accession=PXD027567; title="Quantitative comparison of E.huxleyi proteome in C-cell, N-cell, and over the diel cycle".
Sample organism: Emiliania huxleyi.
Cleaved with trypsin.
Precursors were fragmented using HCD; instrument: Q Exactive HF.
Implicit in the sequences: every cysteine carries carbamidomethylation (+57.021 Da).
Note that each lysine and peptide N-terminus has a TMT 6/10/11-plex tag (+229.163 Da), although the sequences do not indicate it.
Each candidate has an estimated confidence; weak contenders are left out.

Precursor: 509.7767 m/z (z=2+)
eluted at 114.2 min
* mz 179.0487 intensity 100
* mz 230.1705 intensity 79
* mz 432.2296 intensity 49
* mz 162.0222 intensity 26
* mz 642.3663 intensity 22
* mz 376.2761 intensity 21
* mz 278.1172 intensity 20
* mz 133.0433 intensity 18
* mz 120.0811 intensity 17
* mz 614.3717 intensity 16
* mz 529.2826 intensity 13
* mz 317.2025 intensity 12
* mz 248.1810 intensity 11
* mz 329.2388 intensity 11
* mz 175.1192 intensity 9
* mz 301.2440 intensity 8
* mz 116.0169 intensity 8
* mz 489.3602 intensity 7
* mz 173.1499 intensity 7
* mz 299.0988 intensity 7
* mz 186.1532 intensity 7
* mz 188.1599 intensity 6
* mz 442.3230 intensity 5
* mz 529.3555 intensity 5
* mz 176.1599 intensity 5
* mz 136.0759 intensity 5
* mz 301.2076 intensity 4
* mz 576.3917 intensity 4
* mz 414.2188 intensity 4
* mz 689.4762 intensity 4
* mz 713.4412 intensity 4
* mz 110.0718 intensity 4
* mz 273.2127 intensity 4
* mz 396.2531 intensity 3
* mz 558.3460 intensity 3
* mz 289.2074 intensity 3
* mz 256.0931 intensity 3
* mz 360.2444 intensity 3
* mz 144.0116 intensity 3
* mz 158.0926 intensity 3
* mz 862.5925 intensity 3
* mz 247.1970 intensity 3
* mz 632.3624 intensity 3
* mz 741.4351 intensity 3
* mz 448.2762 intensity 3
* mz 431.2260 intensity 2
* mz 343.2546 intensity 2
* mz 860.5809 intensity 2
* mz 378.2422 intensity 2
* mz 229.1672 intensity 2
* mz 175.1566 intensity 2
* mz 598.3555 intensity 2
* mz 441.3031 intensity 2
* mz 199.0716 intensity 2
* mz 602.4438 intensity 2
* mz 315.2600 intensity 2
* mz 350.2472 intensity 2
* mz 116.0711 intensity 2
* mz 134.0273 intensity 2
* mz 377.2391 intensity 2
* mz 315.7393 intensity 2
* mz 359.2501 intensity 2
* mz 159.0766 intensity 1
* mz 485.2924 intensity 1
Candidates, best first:
1) SDPLVVC - near certain
Modified residues: only the fixed ones
Chemical formula: C41[13C]4H76N9[15N]O14S
Monoisotopic mass: 1017.5368 Da
Precursor neutral mass: 1017.539 Da
Ions assigned:
y1: 179.05
y2: 278.12
b1: 317.20
b2: 432.23
b3: 529.28
b4: 642.37
b5: 741.44
b2-H2O: 414.22
a1: 289.21
a4: 614.37
a5: 713.44
Imm-C(cam): 133.04
whole tag: 230.17